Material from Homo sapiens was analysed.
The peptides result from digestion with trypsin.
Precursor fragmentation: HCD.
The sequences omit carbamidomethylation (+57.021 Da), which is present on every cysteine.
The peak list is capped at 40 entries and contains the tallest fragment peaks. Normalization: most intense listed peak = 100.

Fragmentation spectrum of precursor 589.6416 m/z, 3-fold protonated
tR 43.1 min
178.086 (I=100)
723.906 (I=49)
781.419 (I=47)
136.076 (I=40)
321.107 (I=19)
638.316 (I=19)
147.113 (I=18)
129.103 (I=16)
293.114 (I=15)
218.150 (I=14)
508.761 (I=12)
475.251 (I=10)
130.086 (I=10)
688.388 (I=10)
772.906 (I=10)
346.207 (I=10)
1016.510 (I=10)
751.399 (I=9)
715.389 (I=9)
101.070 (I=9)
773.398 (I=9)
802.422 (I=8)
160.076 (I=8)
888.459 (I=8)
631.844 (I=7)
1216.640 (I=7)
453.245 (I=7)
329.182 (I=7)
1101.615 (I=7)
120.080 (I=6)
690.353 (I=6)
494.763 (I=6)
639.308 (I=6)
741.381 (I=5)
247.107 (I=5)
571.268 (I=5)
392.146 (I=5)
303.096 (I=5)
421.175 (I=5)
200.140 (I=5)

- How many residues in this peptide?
  14 amino acid residues.

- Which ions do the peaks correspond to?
  147.113 y1 +K
218.150 y2 +A
346.207 y3 +Q
475.251 y4 +E
638.316 y5 +Y
751.399 y6 +L
631.844 y10(2+)
688.388 y11(2+) +I
723.906 y12(2+) +A
781.419 y13(2+) +D
321.107 b2 +[+42.0106]-YD
392.146 b3 +A
888.459 b7
1016.510 b8 +Q
508.761 b8(2+)
129.103 y1-18
130.086 y1-17
200.140 y2-18
329.182 y3-17
715.389 y12-17(2+)
772.906 y13-17(2+)
303.096 b2-18
178.086 a1
293.114 a2
101.070 Q immonium
136.076 Y immonium

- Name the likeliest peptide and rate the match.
  [+42.0106]-YDAIRINQLYEQAK - very strong, 99%

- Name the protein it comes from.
  Fermitin family homolog 2 (FERMT2, Q96AC1), residues 286 to 299.

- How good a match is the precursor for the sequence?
  The deviation from the calculated m/z of 589.6406 is +1.7 ppm.